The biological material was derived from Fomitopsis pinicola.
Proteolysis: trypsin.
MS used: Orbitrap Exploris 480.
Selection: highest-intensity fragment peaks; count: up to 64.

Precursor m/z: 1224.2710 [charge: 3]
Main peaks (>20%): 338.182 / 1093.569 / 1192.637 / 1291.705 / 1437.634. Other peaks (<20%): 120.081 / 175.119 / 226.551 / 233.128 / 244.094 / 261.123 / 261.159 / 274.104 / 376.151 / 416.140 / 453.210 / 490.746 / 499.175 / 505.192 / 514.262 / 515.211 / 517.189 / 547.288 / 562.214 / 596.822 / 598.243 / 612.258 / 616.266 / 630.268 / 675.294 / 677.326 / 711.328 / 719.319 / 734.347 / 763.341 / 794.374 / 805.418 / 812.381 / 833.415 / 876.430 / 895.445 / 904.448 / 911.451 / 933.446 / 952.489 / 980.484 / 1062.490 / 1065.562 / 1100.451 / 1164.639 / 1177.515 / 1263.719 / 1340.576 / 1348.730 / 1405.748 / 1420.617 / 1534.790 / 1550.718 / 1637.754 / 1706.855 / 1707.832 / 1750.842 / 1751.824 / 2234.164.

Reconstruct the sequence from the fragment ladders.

The precursor, m/z 1224.2710 with charge state 3+, has neutral mass 3669.791 Da.

From a start of water plus a proton (19.018), the y ions read from the C-terminal end:
y1 175.119: +156.101 = R
y2 338.182: +163.063 = Y
y3 453.210: +115.028 = D
y5 763.341: +310.131 = a gap that could be F + Y
y6 876.430: +113.089 = L/I
y7 933.446: +57.016 = G
y8 1062.490: +129.044 = E
y9 1177.515: +115.025 = D
y10 1340.576: +163.061 = Y
y11 1437.634: +97.058 = P
y12 1550.718: +113.084 = L/I
y13 1637.754: +87.036 = S
y14 1750.842: +113.088 = L/I
Interval from the last y ion to the full peptide (MH+): 1919.96 = an open gap

b ladder from the N-terminus, baseline proton = 1.007:
b 514.262: +513.255 = an open gap
b 677.326: +163.064 = Y
b 734.347: +57.021 = G
b 833.415: +99.068 = V
b 980.484: +147.069 = F
b 1093.569: +113.085 = L/I
b 1192.637: +99.068 = V
b 1291.705: +99.068 = V
b 1348.730: +57.025 = G
b 1405.748: +57.018 = G
b 1534.790: +129.042 = E
b 2234.164: +699.374 = an open gap

The complement of y 1750.842 lies 386.17 from b 1534.790: an open gap

Sequence with mass gaps: [513.255]YGVFLVVGGE[386.17]LSLPYDEGL[310.131]DYR. Each L may be isoleucine.

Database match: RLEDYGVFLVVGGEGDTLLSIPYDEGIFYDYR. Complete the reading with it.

The gap of 513.255 is RLED, calculated 513.255.
The gap of 386.17 is GDTL, calculated 386.180.
The gap of 310.131 is FY, calculated 310.132.
Its calculated mass is 3669.788 Da, and the precursor gives 3669.791.

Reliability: 0.99
Peak labels: {"imm(F)": 120.081, "y1": 175.119, "PY-CO internal": 233.128, "GGE internal": 244.094, "PY internal": 261.123, "FL internal": 261.159, "GDT internal": 274.104, "y2": 338.182, "PYD internal": 376.151, "y3": 453.210, "b8++": 490.746, "PYDE internal": 505.192, "b4": 514.262, "b9++": 547.288, "PYDEG internal": 562.214, "b10++": 596.822, "b5": 677.326, "y11++": 719.319, "b6": 734.347, "y5": 763.341, "a7": 805.418, "b7": 833.415, "y6": 876.430, "b17-H2O++": 895.445, "b17++": 904.448, "y7": 933.446, "a8": 952.489, "b8": 980.484, "y8": 1062.490, "b9": 1093.569, "a10": 1164.639, "y9": 1177.515, "b10": 1192.637, "b11": 1291.705, "y10": 1340.576, "b12": 1348.730, "b13": 1405.748, "y11-NH3": 1420.617, "y11": 1437.634, "b14": 1534.790, "y12": 1550.718, "y13": 1637.754, "y14": 1750.842, "b21": 2234.164}